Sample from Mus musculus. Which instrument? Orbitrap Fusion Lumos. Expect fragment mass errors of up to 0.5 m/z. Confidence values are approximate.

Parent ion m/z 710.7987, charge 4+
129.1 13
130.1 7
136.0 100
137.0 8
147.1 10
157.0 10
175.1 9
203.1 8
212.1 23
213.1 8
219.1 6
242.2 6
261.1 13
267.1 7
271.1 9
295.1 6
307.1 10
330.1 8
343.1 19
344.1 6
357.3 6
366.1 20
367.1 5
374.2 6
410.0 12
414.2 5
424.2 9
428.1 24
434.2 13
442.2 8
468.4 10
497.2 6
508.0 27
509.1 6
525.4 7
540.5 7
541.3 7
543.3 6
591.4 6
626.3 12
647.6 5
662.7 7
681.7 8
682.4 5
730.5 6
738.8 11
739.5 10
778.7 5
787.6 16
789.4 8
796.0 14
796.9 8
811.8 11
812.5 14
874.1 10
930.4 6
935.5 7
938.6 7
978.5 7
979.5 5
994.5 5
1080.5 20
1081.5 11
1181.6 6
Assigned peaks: 147.1 = y1 +K; 374.2 = y3 +NL; 935.5 = y7; 468.4 = y7^2; 787.6 = y12^2; 203.1 = b2 +SD; 366.1 = b3 +Y; 497.2 = b4 +M; 626.3 = b5 +E; 434.2 = b7^2 +IQ; 129.1 = y1-H2O; 242.2 = y2-H2O; 738.8 = y12-H3PO4^2; 796.0 = y13-H3PO4^2; 938.6 = y16-H3PO4^2; 175.1 = a2; 874.1 = y15-H3PO4^2 or y21-H2O^3; 136.0 = Imm-Y; 367.1 = b3 isotope
Interpretation: SDYMEIQEGVNNS(ph)NEDFREENLK (secure, 99%)
Formula: C114H175N32O49PS
Monoisotopic mass: 2839.1644 Da
Precursor mass error: +0.5 ppm
Explained intensity: 40%
Organism: Mus musculus
Measured neutral mass: 2839.166 Da